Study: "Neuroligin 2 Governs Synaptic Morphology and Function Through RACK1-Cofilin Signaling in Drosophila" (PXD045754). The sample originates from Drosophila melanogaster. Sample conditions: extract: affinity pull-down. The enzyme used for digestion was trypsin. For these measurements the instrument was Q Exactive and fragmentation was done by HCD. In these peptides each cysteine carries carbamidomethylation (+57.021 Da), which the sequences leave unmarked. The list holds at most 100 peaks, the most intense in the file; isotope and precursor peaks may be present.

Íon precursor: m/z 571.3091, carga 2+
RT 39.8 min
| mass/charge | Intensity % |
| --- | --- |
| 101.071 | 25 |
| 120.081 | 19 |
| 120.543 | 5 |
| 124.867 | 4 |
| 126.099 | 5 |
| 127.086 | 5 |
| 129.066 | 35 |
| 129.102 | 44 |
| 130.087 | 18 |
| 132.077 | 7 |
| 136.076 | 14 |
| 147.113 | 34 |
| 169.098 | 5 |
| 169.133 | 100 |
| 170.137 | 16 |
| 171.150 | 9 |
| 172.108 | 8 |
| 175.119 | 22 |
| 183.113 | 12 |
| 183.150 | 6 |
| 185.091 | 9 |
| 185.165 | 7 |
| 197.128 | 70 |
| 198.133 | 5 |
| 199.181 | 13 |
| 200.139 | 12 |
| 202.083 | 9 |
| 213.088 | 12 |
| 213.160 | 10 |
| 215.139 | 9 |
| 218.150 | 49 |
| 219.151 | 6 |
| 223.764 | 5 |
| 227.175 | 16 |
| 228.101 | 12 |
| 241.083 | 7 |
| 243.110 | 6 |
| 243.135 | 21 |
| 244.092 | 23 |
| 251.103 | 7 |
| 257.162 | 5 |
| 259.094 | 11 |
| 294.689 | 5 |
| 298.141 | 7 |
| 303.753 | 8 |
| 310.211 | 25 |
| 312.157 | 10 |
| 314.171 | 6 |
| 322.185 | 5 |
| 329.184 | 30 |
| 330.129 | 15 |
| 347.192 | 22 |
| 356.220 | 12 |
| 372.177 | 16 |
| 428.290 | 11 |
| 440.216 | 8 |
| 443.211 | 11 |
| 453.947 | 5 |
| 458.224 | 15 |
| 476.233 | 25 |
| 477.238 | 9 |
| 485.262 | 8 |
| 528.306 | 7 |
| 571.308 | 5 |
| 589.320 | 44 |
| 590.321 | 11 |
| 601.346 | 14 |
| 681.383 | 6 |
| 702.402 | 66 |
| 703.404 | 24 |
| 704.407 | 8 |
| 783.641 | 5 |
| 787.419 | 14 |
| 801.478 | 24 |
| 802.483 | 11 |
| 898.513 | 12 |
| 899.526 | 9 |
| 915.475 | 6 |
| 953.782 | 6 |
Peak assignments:
147.113: y1+
218.150: y2+
347.192: y3+
476.233: y4+
589.320: y5+
702.402: y6+
801.478: y7+
898.513: y8+
129.066: b2+
244.092: b3+
440.216: b5+
129.102: y1-H2O+
130.087: y1-NH3+
200.139: y2-H2O+
329.184: y3-H2O+
458.224: y4-H2O+
101.071: a2+
571.308: parent++
310.211: internal-PVI
312.157: internal-DPV
330.129: internal-EEA
356.220: internal-ILE
372.177: internal-LEE
443.211: internal-LEEA
485.262: internal-ILEE
681.383: internal-PVILEE
219.151: y2+ 13C
477.238: y4+ 13C
590.321: y5+ 13C
703.404: y6+ 13C
704.407: y6+ 13C2
802.483: y7+ 13C
Rank 1: AGDPVILEEAK
Probability: 99%
Modified residues: none
Formula: C50H84N12O18
Calculated mass: 1140.6027 Da
Precursor mass error: +0.9 ppm
Bond coverage: 9 of 10
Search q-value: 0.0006
Taxon: Drosophila melanogaster